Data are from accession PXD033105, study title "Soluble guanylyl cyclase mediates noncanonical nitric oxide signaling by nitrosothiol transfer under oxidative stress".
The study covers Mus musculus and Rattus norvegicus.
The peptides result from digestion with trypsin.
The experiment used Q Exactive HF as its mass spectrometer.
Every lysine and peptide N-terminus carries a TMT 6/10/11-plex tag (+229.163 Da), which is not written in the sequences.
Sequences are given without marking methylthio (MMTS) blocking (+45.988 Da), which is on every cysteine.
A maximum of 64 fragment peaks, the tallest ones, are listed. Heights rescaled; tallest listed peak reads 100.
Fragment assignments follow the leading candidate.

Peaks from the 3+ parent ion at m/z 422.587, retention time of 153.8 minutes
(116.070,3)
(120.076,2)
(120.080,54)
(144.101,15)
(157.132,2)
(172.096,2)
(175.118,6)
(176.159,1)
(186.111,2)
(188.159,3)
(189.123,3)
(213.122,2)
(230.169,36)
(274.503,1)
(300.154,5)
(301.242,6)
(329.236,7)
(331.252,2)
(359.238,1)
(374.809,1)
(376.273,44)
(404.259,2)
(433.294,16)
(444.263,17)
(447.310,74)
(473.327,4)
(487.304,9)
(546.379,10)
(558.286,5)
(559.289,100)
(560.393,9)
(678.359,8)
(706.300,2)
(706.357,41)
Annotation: 376.273 (y1) | 447.310 (y2) | 560.393 (y3) | 329.236 (b1) | 444.263 (b2) | 559.289 (b3) | 706.357 (b4) | 301.242 (a1) | 678.359 (a4) | 120.080 (imm. F) | 230.169 (whole tag)
Best match: VDDFLAK 0.99
Modified residues: only the fixed ones
Bond coverage: 6 of 6
Measured neutral mass: 1264.739 Da
Stretches of unproven order: none